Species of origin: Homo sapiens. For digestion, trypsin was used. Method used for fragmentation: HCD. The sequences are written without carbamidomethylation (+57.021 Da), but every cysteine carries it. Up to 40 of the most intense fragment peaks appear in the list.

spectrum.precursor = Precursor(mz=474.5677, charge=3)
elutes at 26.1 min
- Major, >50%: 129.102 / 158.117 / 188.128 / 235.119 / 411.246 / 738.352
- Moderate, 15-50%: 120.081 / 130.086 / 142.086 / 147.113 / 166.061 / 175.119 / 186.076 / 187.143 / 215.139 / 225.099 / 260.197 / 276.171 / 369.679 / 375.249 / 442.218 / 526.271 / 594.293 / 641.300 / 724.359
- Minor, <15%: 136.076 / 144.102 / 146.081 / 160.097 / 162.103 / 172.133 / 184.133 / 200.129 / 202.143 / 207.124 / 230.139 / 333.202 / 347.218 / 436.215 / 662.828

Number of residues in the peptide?
It has 12 residues.

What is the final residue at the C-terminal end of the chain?
R, arginine.

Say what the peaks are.
175.119 = y1, 411.246 = y3, 526.271 = y4, 641.300 = y5, 738.352 = y6, 369.679 = y6++, 594.293 = y10++, 662.828 = y11++, 442.218 = y11+++, 235.119 = b2, 207.124 = a2, 120.081 = immonium F

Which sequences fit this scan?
{"PHSSFKPDN[+0.9840]HVR": "99%"}